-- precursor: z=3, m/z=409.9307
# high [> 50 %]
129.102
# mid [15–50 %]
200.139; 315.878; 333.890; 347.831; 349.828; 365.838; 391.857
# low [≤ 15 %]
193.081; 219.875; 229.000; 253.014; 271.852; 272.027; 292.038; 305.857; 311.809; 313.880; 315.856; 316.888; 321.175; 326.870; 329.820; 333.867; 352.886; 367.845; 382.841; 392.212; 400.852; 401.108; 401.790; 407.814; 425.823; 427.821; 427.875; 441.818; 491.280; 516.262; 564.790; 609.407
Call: KAKKPALVAKSS
Assignment confidence: 90%
Precursor mass error: -0.6 ppm | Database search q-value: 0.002 | Observed mass: 1226.770 Da | Stretches of unproven order: K1-A2, K3-L7
Peaks accounted for: 200.139 [b2], 392.212 [y4], 491.280 [y5], 321.175 [y3], 193.081 [y2]

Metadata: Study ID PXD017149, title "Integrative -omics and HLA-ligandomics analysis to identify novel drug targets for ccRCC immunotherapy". Organism(s): Homo sapiens. Recorded for this sample: material: tumor tissue; clinical group: clear cell renal cell carcinoma; extract: HLA class II peptides (Tü39 and L243 immunoprecipitation). No protease digestion was performed before the peptides were measured. Mass spectrometer LTQ Orbitrap, fragmentation HCD.